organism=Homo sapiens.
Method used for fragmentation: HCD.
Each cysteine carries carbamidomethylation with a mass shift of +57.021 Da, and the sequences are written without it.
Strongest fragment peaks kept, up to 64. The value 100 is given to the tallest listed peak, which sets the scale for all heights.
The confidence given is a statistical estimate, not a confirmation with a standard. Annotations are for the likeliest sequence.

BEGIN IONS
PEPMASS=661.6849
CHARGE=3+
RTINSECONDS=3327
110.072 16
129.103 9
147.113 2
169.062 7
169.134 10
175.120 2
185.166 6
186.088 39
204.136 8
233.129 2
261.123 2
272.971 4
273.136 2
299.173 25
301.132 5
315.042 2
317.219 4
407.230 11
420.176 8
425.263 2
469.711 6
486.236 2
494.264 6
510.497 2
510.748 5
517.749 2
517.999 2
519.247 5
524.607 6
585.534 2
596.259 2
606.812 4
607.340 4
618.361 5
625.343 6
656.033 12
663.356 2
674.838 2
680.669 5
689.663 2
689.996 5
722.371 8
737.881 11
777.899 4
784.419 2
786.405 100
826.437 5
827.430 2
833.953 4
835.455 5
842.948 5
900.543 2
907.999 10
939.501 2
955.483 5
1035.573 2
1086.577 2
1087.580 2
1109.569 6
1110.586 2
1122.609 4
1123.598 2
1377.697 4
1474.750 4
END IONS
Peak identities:
786.405 y14²⁺
186.088 b2
299.173 b3
110.072 Imm-H
737.881 y13²⁺
169.062 b2-NH3
625.343 y5
842.948 y15²⁺
777.899 y14-NH3²⁺
1474.750 y13
1377.697 y12
939.501 y8
486.236 int. PPAGY
1087.580 y9 13C
1086.577 y9
425.263 y3
175.120 y1
Peptide: GQIIPPAGYFSQVAEHIR, probable
Modifications: none; Chemical formula: C91H139N25O25; Calculated monoisotopic mass: 1982.0374 Da; Explained intensity: 52%; Backbone bonds with an ion: 10 of 17; Species: Homo sapiens; Observed mass: 1982.033 Da
Probably mixed in: HYTGHQDVVVLDHAYHGHLSSLIDISPYK, 5+, precursor 661.14. Ions: y1 147.113, b2 301.132, y3 407.230, y4 494.264, b5 596.259, y6 722.371, y7 835.455, y9 1035.573, y10 1122.609